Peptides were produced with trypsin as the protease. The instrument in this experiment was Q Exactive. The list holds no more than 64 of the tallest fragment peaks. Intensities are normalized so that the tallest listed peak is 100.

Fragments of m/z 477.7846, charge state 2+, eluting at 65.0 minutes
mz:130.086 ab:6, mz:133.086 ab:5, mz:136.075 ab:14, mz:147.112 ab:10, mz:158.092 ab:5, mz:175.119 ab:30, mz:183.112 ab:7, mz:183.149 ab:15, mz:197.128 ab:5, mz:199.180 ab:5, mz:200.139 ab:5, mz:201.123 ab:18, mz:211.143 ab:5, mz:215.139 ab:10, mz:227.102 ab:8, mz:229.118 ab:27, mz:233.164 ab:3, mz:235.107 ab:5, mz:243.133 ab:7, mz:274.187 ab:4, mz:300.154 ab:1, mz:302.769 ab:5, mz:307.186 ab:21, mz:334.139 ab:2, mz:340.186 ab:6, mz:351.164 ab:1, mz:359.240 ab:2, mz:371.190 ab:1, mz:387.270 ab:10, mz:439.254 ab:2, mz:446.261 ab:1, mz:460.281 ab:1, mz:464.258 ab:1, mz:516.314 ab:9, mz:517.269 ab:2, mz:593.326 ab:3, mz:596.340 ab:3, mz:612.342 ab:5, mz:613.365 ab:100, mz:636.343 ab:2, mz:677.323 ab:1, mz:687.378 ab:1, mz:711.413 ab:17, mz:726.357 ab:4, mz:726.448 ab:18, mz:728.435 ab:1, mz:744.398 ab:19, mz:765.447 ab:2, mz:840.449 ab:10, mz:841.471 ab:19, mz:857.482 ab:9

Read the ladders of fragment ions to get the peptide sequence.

In neutral form, the 2+ precursor at m/z 477.7846 has a mass of 953.555 Da.

Reading from the C-terminal end, the y series starts at water plus a proton (19.018):
y1 175.119: +156.101 = R
y2 274.187: +99.068 = V
y3 387.270: +113.083 = L/I
y4 516.314: +129.044 = maybe E
y5 613.365: +97.051 = P
y6 726.448: +113.083 = L/I
y7 841.471: +115.023 = D
MH+ exceeds the last y ion by 113.09, corresponding to L/I

b series, N-terminal residue first, counted from a proton (1.007):
b2 229.118: +228.111 = maybe D + L/I, or E + V, or M + P; order not shown
b4 439.254: +210.136 = maybe L/I + P; order not shown

Putting the steps together: LDLP[129.044 Da]LVR. This is not a full sequence. I and L are not distinguished.

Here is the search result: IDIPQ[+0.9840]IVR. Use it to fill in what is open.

Q[+0.9840] weighs 129.043, for the gap of 129.044.
Whole peptide: calculated 953.555 Da, measured 953.555.

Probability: 0.99
Identified fragments: 158.092 -> y1-NH3, 175.119 -> y1, 183.149 -> int. IP-CO, 201.123 -> a2, 211.143 -> int. IP, 215.139 -> int. Q[+0.9840]I-CO, 227.102 -> int. PQ[+0.9840], 229.118 -> b2, 243.133 -> int. Q[+0.9840]I, 274.187 -> y2, 307.186 -> y5++, 340.186 -> int. IPQ[+0.9840], 387.270 -> y3, 439.254 -> b4, 516.314 -> y4, 596.340 -> y5-NH3, 613.365 -> y5, 726.448 -> y6, 841.471 -> y7